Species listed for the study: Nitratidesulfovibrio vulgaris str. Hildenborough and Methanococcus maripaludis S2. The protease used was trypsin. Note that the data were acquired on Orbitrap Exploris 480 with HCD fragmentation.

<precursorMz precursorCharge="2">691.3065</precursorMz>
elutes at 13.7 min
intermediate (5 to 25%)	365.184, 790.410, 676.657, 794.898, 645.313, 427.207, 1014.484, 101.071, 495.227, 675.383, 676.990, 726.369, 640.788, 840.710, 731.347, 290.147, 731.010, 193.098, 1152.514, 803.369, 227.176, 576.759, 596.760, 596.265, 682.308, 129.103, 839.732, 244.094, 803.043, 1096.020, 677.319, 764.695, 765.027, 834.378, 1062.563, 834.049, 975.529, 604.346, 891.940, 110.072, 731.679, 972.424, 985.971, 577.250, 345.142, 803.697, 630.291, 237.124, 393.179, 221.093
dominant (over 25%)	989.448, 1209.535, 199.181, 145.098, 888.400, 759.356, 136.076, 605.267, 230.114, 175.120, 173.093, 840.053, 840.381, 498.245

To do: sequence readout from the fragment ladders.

The precursor's neutral mass is 1380.598 Da, given m/z 691.3065 and charge 2+.

Starting from water plus a proton (19.018), the y series reads from the C-terminus:
y1 175.120: +156.102 = R
y2 290.147: +115.027 = D
y3 427.207: +137.060 = H
y4 498.245: +71.038 = A
y5 645.313: +147.068 = F
y6 759.356: +114.043 = N
y7 888.400: +129.044 = E
y8 989.448: +101.048 = T
y9 1152.514: +163.066 = Y
y10 1209.535: +57.021 = G
Subtract the last y ion from the whole peptide (MH+): 172.07 = tentatively A + T, order unknown

b series, N-terminal residue first, counted from a proton (1.007):
b2 173.093: +172.086 = tentatively A + T, order unknown
b3 230.114: +57.021 = G
b4 393.179: +163.065 = Y

These steps get as far as [172.086 Da]GYTENFAHDR, leaving the gaps open.

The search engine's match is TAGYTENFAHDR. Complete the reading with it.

The gap of 172.086 is TA, calculated 172.085.
Peptide mass: 1380.606 Da (calculated).

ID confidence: good
Matched peaks:
ion	m/z
immonium H	110.072
immonium Y	136.076
a2	145.098
b2	173.093
y1	175.120
int. GY-CO	193.098
int. GY	221.093
b3	230.114
int. EN	244.094
y2	290.147
int. TEN	345.142
a4	365.184
b4	393.179
y3	427.207
y8++	495.227
y4	498.245
y9++	576.759
y10-H2O++	596.265
y10-NH3++	596.760
y10++	605.267
y11++	640.788
y5	645.313
precursor-H2O++	682.308
y6	759.356
y7	888.400
y8-NH3	972.424
y8	989.448
y9	1152.514
y10	1209.535
Probable second peptide in the scan: IIQDTYGGMGHHGGGAFSGKDASKVDR/4 at m/z 691.09, with b2 227.176, y5 604.346, y6 675.383, y7 790.410, y9 975.529, y10 1062.563